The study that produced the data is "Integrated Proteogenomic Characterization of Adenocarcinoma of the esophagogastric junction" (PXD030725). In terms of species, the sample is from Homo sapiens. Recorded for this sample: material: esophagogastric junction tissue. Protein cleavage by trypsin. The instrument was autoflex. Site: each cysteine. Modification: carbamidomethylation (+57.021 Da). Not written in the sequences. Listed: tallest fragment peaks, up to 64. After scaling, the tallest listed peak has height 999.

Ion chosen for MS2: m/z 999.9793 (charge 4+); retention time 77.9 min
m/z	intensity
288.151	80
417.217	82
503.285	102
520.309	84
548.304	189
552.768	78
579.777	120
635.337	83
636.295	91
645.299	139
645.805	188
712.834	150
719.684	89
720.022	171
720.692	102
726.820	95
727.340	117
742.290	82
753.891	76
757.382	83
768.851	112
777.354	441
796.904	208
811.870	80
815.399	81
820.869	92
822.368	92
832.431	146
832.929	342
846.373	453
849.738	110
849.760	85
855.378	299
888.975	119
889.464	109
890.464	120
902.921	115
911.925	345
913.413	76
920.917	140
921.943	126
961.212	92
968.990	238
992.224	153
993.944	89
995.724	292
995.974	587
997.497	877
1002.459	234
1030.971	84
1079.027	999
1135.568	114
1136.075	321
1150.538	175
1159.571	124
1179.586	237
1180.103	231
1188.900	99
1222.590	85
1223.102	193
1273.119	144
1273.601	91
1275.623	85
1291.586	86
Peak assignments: 503.285 is y5, 796.904 is y15^2, 832.431 is y16^2 +A, 888.975 is y17^2 +L, 968.990 is y18^2 +C, 997.497 is y19^2 +G, 1079.027 is y20^2 +Y, 719.684 is y20^3, 1135.568 is y21^2 +L, 757.382 is y21^3, 1222.590 is y23^2 +SS, 815.399 is y23^3, 1273.119 is y24^2 +T, 1150.538 is y32^3, 548.304 is b5, 635.337 is b6 +S, 579.777 is b11^2, 645.299 is b12^2 +M, 726.820 is b13^2 +Y, 777.354 is b14^2 +T, 820.869 is b15^2 +S, 920.917 is b17^2 +SL, 1002.459 is b18^2 +Y, 1030.971 is b19^2 +G, 417.217 is b4-H2O, 636.295 is b12-H2O^2, 768.851 is b14-NH3^2, 811.870 is b15-H2O^2, 855.378 is b16-H2O^2, 911.925 is b17-H2O^2, 993.944 is b18-NH3^2, 520.309 is a5, 995.724 is prec-NH3^4, 645.805 is b12^2+i, 720.022 is y20^3+i, 995.974 is prec-NH3^4+i
Interpretation: ASLYLSTHNGNMYTSSLYGCLASLLSHHSAQELAGSR (fairly confident, 90%)
Modified residues: only the fixed ones; Molecular formula: C171H266N50O57S2; Calculated mass: 3995.8894 Da; Precursor error: -0.3 ppm; Share of listed intensity explained: 65%; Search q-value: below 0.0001; Protein match: Hydroxymethylglutaryl-CoA synthase, mitochondrial (HMGCS2, P54868); Protein positions: 370-406; Precursor neutral mass: 3995.888 Da; Residues whose order the peaks leave open: A1-L5, T7-N11, S23-E32, L33-R37